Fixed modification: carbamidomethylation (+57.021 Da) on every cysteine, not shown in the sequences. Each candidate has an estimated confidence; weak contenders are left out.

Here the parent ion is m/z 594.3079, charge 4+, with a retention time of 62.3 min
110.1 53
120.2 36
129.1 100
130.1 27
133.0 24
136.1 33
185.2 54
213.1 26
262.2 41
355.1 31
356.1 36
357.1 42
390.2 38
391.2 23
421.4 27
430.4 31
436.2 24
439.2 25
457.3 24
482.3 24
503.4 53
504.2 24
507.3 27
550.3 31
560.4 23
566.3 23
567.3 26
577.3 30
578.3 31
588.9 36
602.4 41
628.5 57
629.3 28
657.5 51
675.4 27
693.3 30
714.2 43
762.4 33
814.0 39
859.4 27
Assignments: {"262.2": "y2", "390.2": "y3", "503.4": "y4", "602.4": "y5", "628.5": "y11(2+)", "457.3": "y12(3+)", "693.3": "b6", "657.5": "b12(2+)", "714.2": "b13(2+)", "129.1": "y1-H2O", "675.4": "b6-H2O", "110.1": "imm(H)", "504.2": "y4 isotope"}
Proposed peptide: DSCKTTIEAIHGLMSQVIKDK (confidence 0.99)
Molecular formula: C100H172N28O34S2
Monoisotopic mass: 2373.2032 Da
Mass error: -0.3 ppm
Bonds covered: 9 of 20
From protein: COP9 signalosome complex subunit 5 (Cops5, O35864)
Organism: Mus musculus
Residues whose order the peaks leave open: D1-T6, I7-A9, H11-G12, M14-Q16, D20-K21

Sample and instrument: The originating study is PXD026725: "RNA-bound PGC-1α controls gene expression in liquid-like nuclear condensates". Sample: Mus musculus. The peptides come from proteins digested with trypsin. Expect fragment mass errors of up to 0.5 m/z.